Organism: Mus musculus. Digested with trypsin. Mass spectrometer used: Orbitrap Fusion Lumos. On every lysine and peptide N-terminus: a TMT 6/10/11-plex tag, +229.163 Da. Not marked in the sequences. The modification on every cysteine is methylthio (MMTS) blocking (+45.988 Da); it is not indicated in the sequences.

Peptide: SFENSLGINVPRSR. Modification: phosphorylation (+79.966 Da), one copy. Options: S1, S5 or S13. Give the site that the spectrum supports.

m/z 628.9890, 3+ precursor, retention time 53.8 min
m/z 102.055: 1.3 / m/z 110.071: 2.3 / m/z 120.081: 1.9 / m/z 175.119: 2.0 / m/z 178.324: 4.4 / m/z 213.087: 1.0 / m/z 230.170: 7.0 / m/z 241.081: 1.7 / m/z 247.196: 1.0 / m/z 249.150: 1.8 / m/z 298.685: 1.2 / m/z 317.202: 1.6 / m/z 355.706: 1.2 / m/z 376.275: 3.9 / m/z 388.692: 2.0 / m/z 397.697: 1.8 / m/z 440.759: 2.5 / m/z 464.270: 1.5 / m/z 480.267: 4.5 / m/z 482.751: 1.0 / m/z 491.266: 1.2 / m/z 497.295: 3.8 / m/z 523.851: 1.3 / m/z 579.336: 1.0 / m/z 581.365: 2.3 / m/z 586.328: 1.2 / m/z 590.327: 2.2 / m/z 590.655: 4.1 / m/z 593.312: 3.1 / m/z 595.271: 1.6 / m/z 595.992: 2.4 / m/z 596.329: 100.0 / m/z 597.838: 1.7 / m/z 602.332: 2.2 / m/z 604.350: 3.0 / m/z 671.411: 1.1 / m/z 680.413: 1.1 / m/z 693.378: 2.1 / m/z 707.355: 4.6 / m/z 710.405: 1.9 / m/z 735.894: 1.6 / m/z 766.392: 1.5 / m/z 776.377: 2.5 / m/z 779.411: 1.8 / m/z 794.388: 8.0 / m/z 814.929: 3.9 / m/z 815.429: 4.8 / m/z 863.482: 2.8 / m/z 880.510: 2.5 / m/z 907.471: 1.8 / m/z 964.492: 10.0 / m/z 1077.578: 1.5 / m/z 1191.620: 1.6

It is S13, and not S5, that fits b5 at 794.388, b6 at 907.471 and b7 at 964.492. Ion evidence (b4 at 707.355, b5 at 794.388 and b7 at 964.492) fits S13, not S1. The position is S13, as in SFENSLGINVPRS(+79.97)R.

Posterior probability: 99%
Peak annotations: 596.329 prec-H3PO4 3+, 964.492 b7, 794.388 b5, 230.170 cleaved tag, 707.355 b4, 497.295 y4-H3PO4, 593.312 b3, 776.377 b5-H2O, 880.510 y8-H3PO4, 440.759 y8-H3PO4 2+, 175.119 y1, 120.081 immonium F, 710.405 y6-H3PO4, 249.150 y4-H3PO4 2+, 907.471 b6, 597.838 y11-H3PO4 2+, 1191.620 b9, 595.271 y4, 317.202 b1, 735.894 y13-H3PO4 2+, 464.270 b2, 766.392 a5, 1077.578 b8, 102.055 immonium E, 298.685 y5-H3PO4 2+, 355.706 y6-H3PO4 2+